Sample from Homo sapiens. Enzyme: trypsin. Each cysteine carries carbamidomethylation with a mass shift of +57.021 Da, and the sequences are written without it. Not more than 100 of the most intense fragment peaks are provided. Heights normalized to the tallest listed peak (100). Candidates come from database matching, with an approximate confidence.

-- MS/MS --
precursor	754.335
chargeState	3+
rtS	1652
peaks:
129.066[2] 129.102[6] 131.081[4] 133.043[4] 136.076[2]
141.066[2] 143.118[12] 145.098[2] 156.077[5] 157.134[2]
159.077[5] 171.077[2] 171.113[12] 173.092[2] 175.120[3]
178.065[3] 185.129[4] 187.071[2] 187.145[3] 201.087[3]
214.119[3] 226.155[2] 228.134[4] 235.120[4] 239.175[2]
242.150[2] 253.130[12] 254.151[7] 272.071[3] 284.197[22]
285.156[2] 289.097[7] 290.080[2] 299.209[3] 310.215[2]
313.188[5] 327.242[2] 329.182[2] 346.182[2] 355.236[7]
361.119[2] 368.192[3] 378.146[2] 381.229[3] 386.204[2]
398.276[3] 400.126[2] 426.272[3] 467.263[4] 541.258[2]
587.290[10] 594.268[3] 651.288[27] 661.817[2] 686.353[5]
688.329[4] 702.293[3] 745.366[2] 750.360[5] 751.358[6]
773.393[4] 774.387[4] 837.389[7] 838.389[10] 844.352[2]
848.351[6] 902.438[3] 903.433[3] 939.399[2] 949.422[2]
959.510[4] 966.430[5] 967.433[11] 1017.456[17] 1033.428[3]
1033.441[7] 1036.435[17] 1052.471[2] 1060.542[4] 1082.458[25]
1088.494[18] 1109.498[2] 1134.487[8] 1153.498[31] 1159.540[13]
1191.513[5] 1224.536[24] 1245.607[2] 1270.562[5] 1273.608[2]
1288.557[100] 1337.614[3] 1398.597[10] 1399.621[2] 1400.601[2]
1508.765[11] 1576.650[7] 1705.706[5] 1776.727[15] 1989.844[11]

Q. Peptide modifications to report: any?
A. Modifications to report: none.

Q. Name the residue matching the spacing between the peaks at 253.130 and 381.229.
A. Observed difference: 128.099. Matching residue: lysine (K). Residue mass: 128.095.

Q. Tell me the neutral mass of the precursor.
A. The m/z less the proton mass (1.00728), all multiplied by 3, is 2259.983 Da.

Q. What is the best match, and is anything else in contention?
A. GTLGGVAECQPGTGQCFCKPH
Estimated probability: 99%

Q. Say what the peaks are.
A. a(2) at 131.081, Imm-C(cam) at 133.043, b(2)-H2O at 141.066, y(1) at 156.077, b(2) at 159.077, int. GGV at 214.119, int. LGG at 228.134, y(2)-H2O at 235.120, y(2) at 253.130, b(3)-H2O at 254.151, int. GGVA at 285.156, b(4) at 329.182, int. AEC at 361.119, b(5)-H2O at 368.192, y(3) at 381.229, b(5) at 386.204, b(6)-H2O at 467.263, y(4) at 541.258, y(5) at 688.329, y(14)-H2O^2 at 844.352, y(6) at 848.351, y(8) at 1033.428, b(12)-H2O at 1109.498, y(9) at 1134.487, y(10) at 1191.513, y(11)-H2O at 1270.562, y(11) at 1288.557, y(12)-H2O at 1398.597, y(13) at 1576.650, y(14) at 1705.706, y(15) at 1776.727, y(18) at 1989.844